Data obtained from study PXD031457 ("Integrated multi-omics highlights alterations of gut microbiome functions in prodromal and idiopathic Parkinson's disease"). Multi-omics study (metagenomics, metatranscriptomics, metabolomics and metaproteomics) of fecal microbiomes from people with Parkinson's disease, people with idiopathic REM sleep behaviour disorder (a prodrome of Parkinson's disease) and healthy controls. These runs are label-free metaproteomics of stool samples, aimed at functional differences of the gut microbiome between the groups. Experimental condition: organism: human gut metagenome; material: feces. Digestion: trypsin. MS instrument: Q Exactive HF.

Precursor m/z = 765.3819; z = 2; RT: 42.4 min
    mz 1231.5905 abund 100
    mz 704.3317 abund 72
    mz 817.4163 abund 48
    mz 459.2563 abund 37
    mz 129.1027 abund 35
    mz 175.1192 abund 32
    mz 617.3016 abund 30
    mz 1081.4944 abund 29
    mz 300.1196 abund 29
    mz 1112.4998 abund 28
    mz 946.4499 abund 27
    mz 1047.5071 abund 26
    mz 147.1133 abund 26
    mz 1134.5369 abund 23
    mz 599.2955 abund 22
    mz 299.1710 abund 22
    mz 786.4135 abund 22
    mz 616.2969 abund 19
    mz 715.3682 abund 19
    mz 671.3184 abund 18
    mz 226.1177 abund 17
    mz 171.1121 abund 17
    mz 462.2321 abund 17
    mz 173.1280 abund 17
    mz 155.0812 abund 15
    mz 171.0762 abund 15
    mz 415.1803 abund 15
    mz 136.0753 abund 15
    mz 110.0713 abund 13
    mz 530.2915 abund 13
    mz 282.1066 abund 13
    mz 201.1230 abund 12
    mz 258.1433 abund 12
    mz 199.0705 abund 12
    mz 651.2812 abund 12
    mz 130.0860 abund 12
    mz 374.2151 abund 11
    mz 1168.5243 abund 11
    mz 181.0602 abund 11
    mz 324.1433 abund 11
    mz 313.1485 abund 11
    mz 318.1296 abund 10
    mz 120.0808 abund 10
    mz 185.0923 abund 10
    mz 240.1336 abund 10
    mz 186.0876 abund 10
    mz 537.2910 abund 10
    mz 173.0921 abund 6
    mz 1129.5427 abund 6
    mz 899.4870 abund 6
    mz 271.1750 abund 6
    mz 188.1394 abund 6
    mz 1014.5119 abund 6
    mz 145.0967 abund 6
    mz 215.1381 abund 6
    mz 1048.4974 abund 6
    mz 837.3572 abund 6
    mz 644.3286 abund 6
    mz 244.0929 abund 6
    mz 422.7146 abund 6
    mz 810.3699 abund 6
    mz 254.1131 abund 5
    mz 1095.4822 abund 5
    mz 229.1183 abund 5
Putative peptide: LGQPSTELSGGEAQR (confidence 0.99)
Modifications: none
Formula: C62H104N20O25
Monoisotopic mass: 1528.7481 Da
Mass error: +0.7 ppm
Intensity explained: 57%
Backbone bonds with an ion: 10 of 14
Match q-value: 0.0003
Fragment ions:
    mz 1231.5905 abund 100 = y12
    mz 704.3317 abund 72 = y7
    mz 817.4163 abund 48 = y8
    mz 459.2563 abund 37 = n/a
    mz 129.1027 abund 35 = n/a
    mz 175.1192 abund 32 = y1
    mz 617.3016 abund 30 = y6
    mz 1081.4944 abund 29 = n/a
    mz 300.1196 abund 29 = int STE-H2O
    mz 1112.4998 abund 28 = n/a
    mz 946.4499 abund 27 = y9
    mz 1047.5071 abund 26 = y10
    mz 147.1133 abund 26 = n/a
    mz 1134.5369 abund 23 = y11
    mz 599.2955 abund 22 = y6-H2O
    mz 299.1710 abund 22 = b3
    mz 786.4135 abund 22 = n/a
    mz 616.2969 abund 19 = y12 2+
    mz 715.3682 abund 19 = n/a
    mz 671.3184 abund 18 = y13-H2O 2+
    mz 226.1177 abund 17 = int QP
    mz 171.1121 abund 17 = b2
    mz 462.2321 abund 17 = n/a
    mz 173.1280 abund 17 = int LS-CO
    mz 155.0812 abund 15 = n/a
    mz 171.0762 abund 15 = n/a
    mz 415.1803 abund 15 = int PSTE
    mz 136.0753 abund 15 = n/a
    mz 110.0713 abund 13 = n/a
    mz 530.2915 abund 13 = n/a
    mz 282.1066 abund 13 = n/a
    mz 201.1230 abund 12 = int LS
    mz 258.1433 abund 12 = int LSG
    mz 199.0705 abund 12 = n/a
    mz 651.2812 abund 12 = n/a
    mz 130.0860 abund 12 = n/a
    mz 374.2151 abund 11 = y3
    mz 1168.5243 abund 11 = n/a
    mz 181.0602 abund 11 = n/a
    mz 324.1433 abund 11 = n/a
    mz 313.1485 abund 11 = int QPS
    mz 318.1296 abund 10 = int STE
    mz 120.0808 abund 10 = n/a
    mz 185.0923 abund 10 = int PS
    mz 240.1336 abund 10 = int LSG-H2O
    mz 186.0876 abund 10 = int GQ
    mz 537.2910 abund 10 = n/a
    mz 173.0921 abund 6 = n/a
    mz 1129.5427 abund 6 = n/a
    mz 899.4870 abund 6 = n/a
    mz 271.1750 abund 6 = a3
    mz 188.1394 abund 6 = n/a
    mz 1014.5119 abund 6 = n/a
    mz 145.0967 abund 6 = n/a
    mz 215.1381 abund 6 = n/a
    mz 1048.4974 abund 6 = n/a
    mz 837.3572 abund 6 = n/a
    mz 644.3286 abund 6 = n/a
    mz 244.0929 abund 6 = int GGE
    mz 422.7146 abund 6 = n/a
    mz 810.3699 abund 6 = n/a
    mz 254.1131 abund 5 = n/a
    mz 1095.4822 abund 5 = n/a
    mz 229.1183 abund 5 = n/a